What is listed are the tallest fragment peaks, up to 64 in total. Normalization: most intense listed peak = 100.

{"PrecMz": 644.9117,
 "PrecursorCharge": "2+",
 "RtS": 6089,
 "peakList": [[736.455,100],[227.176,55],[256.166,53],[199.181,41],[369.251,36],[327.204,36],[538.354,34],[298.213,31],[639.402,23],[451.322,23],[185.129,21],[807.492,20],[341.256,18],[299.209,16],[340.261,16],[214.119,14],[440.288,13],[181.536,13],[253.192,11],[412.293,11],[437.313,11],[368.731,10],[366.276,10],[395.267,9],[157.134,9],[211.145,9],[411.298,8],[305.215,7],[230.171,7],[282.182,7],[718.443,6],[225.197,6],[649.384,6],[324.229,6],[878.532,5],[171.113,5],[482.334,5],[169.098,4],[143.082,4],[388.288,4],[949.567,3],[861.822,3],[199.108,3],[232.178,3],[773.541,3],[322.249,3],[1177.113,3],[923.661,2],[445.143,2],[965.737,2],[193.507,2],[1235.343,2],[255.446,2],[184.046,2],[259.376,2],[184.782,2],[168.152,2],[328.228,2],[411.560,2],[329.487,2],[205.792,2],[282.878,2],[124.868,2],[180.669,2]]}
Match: ILLAAAPTSK(tmtpro) - confident
Chemical formula: C53[13C]7H106N12[15N]2O16 | Calculated mass: 1287.8087 Da | Mass error: +0.1 ppm | Explained intensity: 72% | Bonds covered: 8 of 9 | Order not fixed by the main ion series: none
Ions assigned: AA internal (143.082), LA-28 internal (157.134), AP internal (169.098), PT-28 internal (171.113), LA internal (185.129), PT internal (199.108), a2 (199.181), AAA internal (214.119), b2 (227.176), LAA internal (256.166), LLA internal (298.213), cleaved tag (305.215), b3-18 (322.249), LAAA internal (327.204), b3 (340.261), LLAA internal (369.251), b4 (411.298), y1 (451.322), b5 (482.334), y2 (538.354), y3 (639.402), y4-18 (718.443), y4 (736.455), y5 (807.492), y6 (878.532), y7 (949.567)

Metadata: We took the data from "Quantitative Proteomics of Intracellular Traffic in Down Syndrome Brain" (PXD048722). Organism: Mus musculus. Experimental condition: strain: Ts65Dn x B6C3F1 offspring; material: cerebral cortex synaptic fraction; extract: Triton-insoluble synaptic fraction. Digestion: trypsin. Run on Orbitrap Fusion.